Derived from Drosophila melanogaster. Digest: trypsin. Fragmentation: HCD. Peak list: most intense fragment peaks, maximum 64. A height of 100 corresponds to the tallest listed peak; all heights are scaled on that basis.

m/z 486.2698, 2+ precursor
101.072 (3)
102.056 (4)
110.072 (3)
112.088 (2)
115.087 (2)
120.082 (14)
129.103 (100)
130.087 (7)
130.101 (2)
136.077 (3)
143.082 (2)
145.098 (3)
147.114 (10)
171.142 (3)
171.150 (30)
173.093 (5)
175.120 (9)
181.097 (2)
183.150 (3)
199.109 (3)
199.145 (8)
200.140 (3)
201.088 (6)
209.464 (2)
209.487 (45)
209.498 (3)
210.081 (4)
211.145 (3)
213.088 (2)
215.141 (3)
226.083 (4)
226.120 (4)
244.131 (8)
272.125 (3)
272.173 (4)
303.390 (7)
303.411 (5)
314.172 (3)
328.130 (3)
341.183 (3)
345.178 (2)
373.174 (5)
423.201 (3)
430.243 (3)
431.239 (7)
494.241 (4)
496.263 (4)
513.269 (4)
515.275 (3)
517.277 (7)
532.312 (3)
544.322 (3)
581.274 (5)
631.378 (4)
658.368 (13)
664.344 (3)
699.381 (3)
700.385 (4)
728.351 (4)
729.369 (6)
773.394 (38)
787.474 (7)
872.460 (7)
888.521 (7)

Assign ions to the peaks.
175.120 -> y1 +R, 431.239 -> y3 +QQ, 544.322 -> y4 +L, 658.368 -> y5 +N, 773.394 -> y6 +D, 872.460 -> y7 +V, 199.145 -> b2 +VV, 314.172 -> b3 +D, 171.150 -> a2, 101.072 -> imm. Q, 112.088 -> imm. R-NH3

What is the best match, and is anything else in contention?
1) VVDNLQQR, 99%

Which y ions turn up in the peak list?
y1, y3, y4, y5, y6 and y7.

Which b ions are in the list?
b2 and b3.

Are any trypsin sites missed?
Missed sites: 0.